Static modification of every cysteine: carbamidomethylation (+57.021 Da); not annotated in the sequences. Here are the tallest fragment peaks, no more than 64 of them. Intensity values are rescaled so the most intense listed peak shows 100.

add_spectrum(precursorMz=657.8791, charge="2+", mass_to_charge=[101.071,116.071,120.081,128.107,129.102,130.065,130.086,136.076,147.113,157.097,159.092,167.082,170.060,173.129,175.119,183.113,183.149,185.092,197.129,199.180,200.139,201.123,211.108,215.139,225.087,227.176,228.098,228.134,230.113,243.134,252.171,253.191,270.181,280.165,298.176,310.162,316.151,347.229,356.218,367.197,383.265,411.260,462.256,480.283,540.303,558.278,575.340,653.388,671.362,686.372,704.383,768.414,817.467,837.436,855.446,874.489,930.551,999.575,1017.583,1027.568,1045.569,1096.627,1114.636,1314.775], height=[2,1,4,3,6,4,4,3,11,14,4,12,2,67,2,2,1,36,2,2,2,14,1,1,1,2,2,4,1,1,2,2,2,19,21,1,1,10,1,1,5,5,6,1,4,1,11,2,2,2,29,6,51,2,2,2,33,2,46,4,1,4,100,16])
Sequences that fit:
1) SIPSIIELDSLK 99%
Chemical formula: C59H103N13O20
Monoisotopic mass: 1313.7442 Da
Bonds covered: 9 of 11
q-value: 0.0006
Measured neutral mass: 1313.744 Da
Stretches of unproven order: S1-I2, S10-L11
Peak identities:
mz,ion
129.102,y(1)-H2O
130.086,y(1)-NH3
147.113,y(1)
157.097,internal-PS-CO
167.082,internal-PS-H2O
173.129,a(2)
183.113,b(2)-H2O
185.092,internal-PS
199.180,internal-II-CO
201.123,b(2)
215.139,internal-IE-CO
227.176,internal-II
243.134,internal-IE
270.181,a(3)
280.165,b(3)-H2O
298.176,b(3)
316.151,internal-LDS
347.229,y(3)
356.218,internal-IIE
367.197,b(4)-H2O
411.260,internal-IPSI
462.256,y(4)
480.283,b(5)-H2O
540.303,internal-PSIIE
575.340,y(5)
653.388,internal-PSIIEL
686.372,y(6)-H2O
704.383,y(6)
817.467,y(7)
930.551,y(8)
999.575,y(9)-H2O
1017.583,y(9)
1096.627,y(10)-H2O
1114.636,y(10)

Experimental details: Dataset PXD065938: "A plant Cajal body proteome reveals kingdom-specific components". Biological source: Nicotiana benthamiana. Sample conditions: material: leaf; extract: streptavidin-enriched biotinylated proteins; treatment: biotin labelling; method: Q Exactive HF, top7; pooled peak list. Enzyme used for proteolysis: trypsin. Charge deconvolution was applied to those fragments whose charge was readable.